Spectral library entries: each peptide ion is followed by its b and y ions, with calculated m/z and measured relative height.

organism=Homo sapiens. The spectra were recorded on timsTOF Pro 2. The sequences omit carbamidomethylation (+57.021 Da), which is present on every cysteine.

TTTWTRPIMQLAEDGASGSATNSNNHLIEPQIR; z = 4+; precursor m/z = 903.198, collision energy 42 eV
513.314 21 y4
544.781 23 b9++
591.277 12 b5
608.811 40 b10++
642.357 50 y5
660.855 19 y11++
665.353 39 b11++
700.871 24 b12++
717.876 18 y12++
747.378 22 b6
755.441 3 y6
768.400 19 y13++
803.918 22 y14++
822.906 21 b14++
847.434 30 y15++
851.417 16 b15++
868.525 8 y7
875.945 14 y16++
886.935 18 b16++
919.461 100 y17++
930.451 29 b17++
954.980 33 y18++
957.515 17 b8
983.490 20 y19++
1005.584 14 y8
1041.004 13 y20++
1088.556 14 b9
1105.525 28 y21++
1141.044 17 y22++
1197.586 15 y23++
1216.614 10 b10
1261.615 15 y24++
1329.698 11 b11
1383.677 25 y26++
1434.745 8 y12

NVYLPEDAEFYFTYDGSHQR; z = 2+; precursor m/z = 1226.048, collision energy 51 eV
490.266 100 b4
862.380 74 y7
963.428 6 y8
1031.468 63 b9
1110.496 63 y9
1420.628 6 y11
1488.668 32 b12

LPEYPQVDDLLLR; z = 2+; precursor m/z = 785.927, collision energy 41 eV
340.187 52 b3
401.287 62 y3
503.250 40 b4
514.371 44 y4
600.303 43 b5
629.398 39 y5
744.425 26 y6
827.430 42 b7
843.493 60 y7
942.457 21 b8
971.552 41 y8
1057.484 55 b9
1068.605 100 y9
1170.568 48 b10
1231.668 63 y10

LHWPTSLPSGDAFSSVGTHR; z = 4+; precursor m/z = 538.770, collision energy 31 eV
251.150 30 b2
312.178 48 y2
413.226 59 y3
437.230 100 b3
470.247 88 y4
567.270 40 y11++
569.315 63 y5
610.786 68 y12++
631.812 52 b12++
635.330 60 b5
656.347 56 y6
659.313 34 y13++
705.346 15 b13++
722.362 60 b6
743.379 51 y7
835.446 23 b7
890.448 60 y8
961.485 16 y9
1076.512 49 y10
1133.533 26 y11
1220.565 27 y12

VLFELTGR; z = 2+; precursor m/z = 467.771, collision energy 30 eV
333.188 9 y3
446.272 28 y4
489.271 11 b4
575.315 37 y5
722.383 100 y6
835.467 9 y7

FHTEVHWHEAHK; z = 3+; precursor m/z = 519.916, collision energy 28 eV
284.172 44 y2
285.135 61 b2
355.209 63 y3
386.182 62 b3
472.728 82 y7++
484.251 53 y4
515.225 36 b4
522.262 72 y8++
537.749 48 b8++
586.783 34 y9++
614.293 46 b5
621.310 38 y5
637.307 57 y10++
637.789 100 b10++
705.837 40 y11++
751.352 38 b6
807.390 41 y6
937.432 35 b7
944.449 38 y7

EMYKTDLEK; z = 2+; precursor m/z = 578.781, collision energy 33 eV
389.239 100 y3
605.314 40 y5
733.409 49 y6
768.323 96 b6
881.407 11 b7
896.472 60 y7
1010.450 72 b8

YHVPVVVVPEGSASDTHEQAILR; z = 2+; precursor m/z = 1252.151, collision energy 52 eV
400.198 57 b3
596.319 60 b5
695.388 75 b6
794.456 45 b7
893.524 100 b8
967.532 30 y8

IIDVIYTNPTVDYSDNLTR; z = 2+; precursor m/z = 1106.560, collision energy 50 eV
276.167 100 y2
441.271 87 b4
554.355 83 b5
717.418 83 b6
868.416 56 y7
932.509 40 b8
983.443 90 y8
1229.678 41 b11
1280.612 88 y11
1394.655 90 y12
1495.702 52 y13

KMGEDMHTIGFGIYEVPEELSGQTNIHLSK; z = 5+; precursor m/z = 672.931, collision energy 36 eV
234.145 32 y2
347.229 23 y3
415.170 37 b7++
446.207 21 b4
465.694 46 b8++
484.288 25 y4
522.236 16 b9++
550.747 10 b10++
561.234 16 b5
597.372 13 y5
599.333 28 y11++
624.281 38 b11++
652.792 55 b12++
663.854 14 y12++
692.274 11 b6
709.334 54 b13++
711.415 17 y6
728.376 21 y13++
776.902 100 y14++
790.865 26 b14++
812.462 15 y7
826.436 15 y15++
829.333 9 b7
855.387 46 b15++
890.957 21 y16++
904.921 25 b16++
930.381 18 b8
940.521 10 y8
953.447 14 b17++
997.543 18 y9
1043.465 11 b9
1084.575 16 y10
1197.659 21 y11
1266.653 10 y23++
1304.576 14 b12
1326.701 10 y12
1417.660 19 b13
1455.744 5 y13

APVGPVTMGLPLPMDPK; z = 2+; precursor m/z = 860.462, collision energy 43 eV
244.166 100 y2
325.187 77 b4
359.193 56 y3
422.240 22 b5
490.233 25 y4
521.308 85 b6
587.286 12 y5
622.356 43 b7
700.370 44 y6
753.396 29 b8
797.423 45 y7
810.418 27 b9
910.507 28 y8
923.502 37 b10
967.528 79 y9
1020.555 27 b11
1098.569 43 y10
1133.639 30 b12
1199.616 22 y11
1298.685 27 y12
1395.737 61 y13
1476.759 32 b15
1551.827 11 y15

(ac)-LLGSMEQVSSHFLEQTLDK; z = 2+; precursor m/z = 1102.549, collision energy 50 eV
375.224 73 y3
544.280 100 b5
673.323 92 b6
733.373 87 y6
900.450 65 b8
1074.514 10 b10
1304.648 74 y11
1531.775 41 y13

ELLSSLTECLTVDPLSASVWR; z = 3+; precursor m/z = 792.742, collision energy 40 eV
361.198 59 y2
458.256 88 y8++
618.336 86 y5
643.366 62 b6
705.368 65 y6
744.414 68 b7
818.452 100 y7
873.456 22 b8
915.505 20 y8
1030.532 63 y9
1146.571 62 b10
1230.648 77 y11